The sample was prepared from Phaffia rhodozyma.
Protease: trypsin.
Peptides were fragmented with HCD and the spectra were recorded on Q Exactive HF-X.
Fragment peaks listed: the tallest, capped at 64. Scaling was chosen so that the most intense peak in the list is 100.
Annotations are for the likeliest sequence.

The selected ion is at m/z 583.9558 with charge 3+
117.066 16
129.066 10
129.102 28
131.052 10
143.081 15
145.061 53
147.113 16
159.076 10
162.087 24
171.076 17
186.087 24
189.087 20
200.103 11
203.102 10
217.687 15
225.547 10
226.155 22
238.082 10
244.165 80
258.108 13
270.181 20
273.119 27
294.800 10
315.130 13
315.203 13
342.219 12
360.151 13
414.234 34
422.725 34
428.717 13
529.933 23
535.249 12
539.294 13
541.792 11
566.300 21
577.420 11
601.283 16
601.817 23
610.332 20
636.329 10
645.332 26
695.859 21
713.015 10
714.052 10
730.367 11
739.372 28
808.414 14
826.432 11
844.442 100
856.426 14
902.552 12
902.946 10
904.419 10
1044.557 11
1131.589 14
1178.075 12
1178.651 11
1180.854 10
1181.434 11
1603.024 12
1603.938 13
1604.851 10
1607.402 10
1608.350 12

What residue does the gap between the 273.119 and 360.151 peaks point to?
Difference 87.032, in line with serine (S) (residue mass 87.032).

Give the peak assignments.
y1 at 147.113; y2 at 244.165; y3 at 315.203; y5 at 539.294; y6 at 610.332; y8 at 844.442; y8^2+ at 422.725; y10 at 1044.557; y11 at 1131.589; y11^2+ at 566.300; y12^2+ at 601.817; y13^2+ at 645.332; y14^2+ at 695.859; y15^2+ at 739.372; b2 at 145.061; b3 at 273.119; b4 at 360.151; y1-18 at 129.102; y2-18 at 226.155; y7-17 at 730.367; y8-18 at 826.432; y13-18^2+ at 636.329; a2 at 117.066; internal-SA at 159.076; internal-ST-18 at 171.076; internal-GQ at 186.087; internal-ST at 189.087; internal-PHAHSA at 601.283

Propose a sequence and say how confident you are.
SGQSTSASSLPHAHSAPK
How sure: 99%

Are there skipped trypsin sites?
None.

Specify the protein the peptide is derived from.
Nitrogen regulatory protein areA GATA-like domain-containing protein (A0A0F7SKR6), residues 899 to 916.